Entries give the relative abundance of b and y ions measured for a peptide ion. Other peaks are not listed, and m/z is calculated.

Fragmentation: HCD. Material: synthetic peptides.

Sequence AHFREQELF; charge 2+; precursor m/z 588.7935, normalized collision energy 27
166.086 160 y1
209.103 360 b2
279.170 120 y2
356.172 50 b3
385.191 80 b6++
449.712 999 b7++
506.254 819 b8++
512.273 30 b4
553.275 210 y8++
641.315 20 b5
769.374 90 b6
821.415 70 y6
898.417 450 b7
968.484 430 y7
1011.501 160 b8

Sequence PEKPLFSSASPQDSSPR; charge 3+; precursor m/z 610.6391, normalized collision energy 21
175.119 11 y1
272.172 22 y2
359.204 33 y3
393.691 999 y7++
400.221 22 b7++
437.207 307 y8++
443.737 22 b8++
446.236 55 y4
472.725 33 y9++
479.256 99 b9++
516.241 22 y10++
522.772 362 b10++
559.757 22 y11++
561.263 121 y5
565.334 44 b5
571.298 22 b11++
635.327 33 b12++
689.321 77 y6
692.841 22 b13++
712.403 55 b6
736.357 22 b14++
786.374 692 y7
799.435 33 b7
873.406 198 y8
886.467 66 b8
944.443 33 y9
957.504 154 b9
1044.536 318 b10

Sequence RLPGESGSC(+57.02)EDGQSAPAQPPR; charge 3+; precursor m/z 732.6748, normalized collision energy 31
175.119 50 y1
270.192 260 b2
272.172 20 y2
333.190 180 y6++
368.709 30 y7++
369.224 430 y3
392.701 10 b8++
424.267 20 b4
497.283 60 y4
537.238 10 b10++
553.309 110 b5
568.320 60 y5
594.751 30 b11++
623.262 30 b12++
640.341 50 b6
665.373 999 y6
687.291 40 b13++
697.363 40 b7
730.807 40 b14++
736.410 200 y7
784.395 110 b8
823.442 370 y8
944.425 80 b9
951.501 40 y9
963.916 10 y19++
1008.522 40 y10
1073.468 120 b10
1123.549 30 y11
1188.495 110 b11
1245.516 90 b12
1373.575 30 b13
1460.607 20 b14
1531.644 60 b15

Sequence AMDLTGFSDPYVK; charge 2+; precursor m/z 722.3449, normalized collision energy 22
147.113 140 y1
203.085 150 b2
246.181 30 y2
318.112 599 b3
431.196 190 b4
506.297 320 y4
507.251 60 y9++
532.244 270 b5
563.793 30 y10++
589.265 90 b6
621.324 160 y5
686.826 30 y12++
708.356 370 y6
736.333 110 b7
823.365 30 b8
855.425 260 y7
912.446 999 y8
1013.494 879 y9
1126.578 110 y10
1241.605 360 y11
1297.577 80 b12

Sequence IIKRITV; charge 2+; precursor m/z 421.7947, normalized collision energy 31
118.086 50 y1
219.134 30 y2
227.175 50 b2
256.189 10 b4++
308.711 40 y5++
365.253 160 y6++
488.319 100 y4
511.371 50 b4
616.414 999 y5
729.498 509 y6

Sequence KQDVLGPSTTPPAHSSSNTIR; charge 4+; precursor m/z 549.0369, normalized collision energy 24
175.119 20 y1
369.711 20 b7++
372.188 10 b3
389.535 80 y11+++
423.218 20 y12+++
451.228 10 y8++
471.256 90 b4
506.263 50 b15+++
514.275 10 b10++
518.262 210 y15+++
535.273 70 y10++
537.269 60 y16+++
583.799 999 y11++
584.340 80 b5
634.323 200 y12++
641.362 270 b6
677.358 20 y6
684.847 90 y13++
728.363 160 y14++
758.891 20 b15++
764.390 30 y7
776.889 40 y15++
805.400 20 y16++
825.446 20 b8
926.494 20 b9
1027.542 10 b10
1166.591 10 y11

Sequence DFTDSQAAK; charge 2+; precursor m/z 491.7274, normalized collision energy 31
147.113 90 y1
218.150 90 y2
263.103 210 b2
289.187 120 y3
364.150 30 b3
417.246 30 y4
504.278 290 y5
619.305 370 y6
720.352 999 y7

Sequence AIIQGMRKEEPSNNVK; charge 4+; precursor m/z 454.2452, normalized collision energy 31
147.113 190 y1
185.128 170 b2
246.181 50 y2
329.680 140 y6++
360.224 30 y3
463.570 40 y12+++
474.267 50 y4
506.256 160 y13+++
514.289 10 b9++
543.951 639 y14+++
556.623 30 b15+++
561.299 80 y5
578.811 10 b10++
581.645 40 y15+++
600.820 10 y10++
658.352 230 y6
666.340 40 y11++
694.851 999 y12++
758.880 679 y13++
787.394 30 y7
815.422 60 y14++
916.437 10 y8

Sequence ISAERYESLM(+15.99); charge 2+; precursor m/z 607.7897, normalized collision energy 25
166.053 999 y1
201.123 230 b2
272.160 20 b3
279.137 200 y2
366.169 160 y3
401.203 20 b4
468.725 30 b8++
495.212 20 y4
507.732 40 y8++
525.267 30 b9++
551.248 50 y9++
557.304 50 b5
720.367 40 b6
814.376 40 y6
849.410 270 b7
936.442 270 b8
943.419 70 y7
1014.456 320 y8
1049.526 559 b9
1101.488 260 y9

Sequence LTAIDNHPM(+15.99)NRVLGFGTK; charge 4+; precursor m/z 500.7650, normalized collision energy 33
147.113 320 y1
215.139 330 b2
248.160 100 y2
286.176 50 b3
305.182 140 y3
458.243 60 y12+++
496.258 150 y13+++
509.272 130 y5
534.600 240 y14+++
572.295 400 y15+++
595.974 410 y16+++
618.332 999 y11++
622.356 90 y6
629.656 180 y17+++
686.861 210 y12++
721.424 60 y7
743.883 220 y13++
774.901 30 b14++
801.396 539 y14++
857.938 190 y15++
862.442 20 b8
893.457 20 y16++
1235.656 130 y11

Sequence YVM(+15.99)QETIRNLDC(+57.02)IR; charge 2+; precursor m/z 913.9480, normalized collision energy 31
175.119 250 y1
263.139 70 b2
288.203 30 y2
410.174 50 b3
448.234 999 y3
563.261 50 y4
580.814 150 y9++
676.345 30 y5
709.364 70 y11++
790.388 130 y6
1037.508 40 b8
1379.662 320 b11
1652.777 30 b13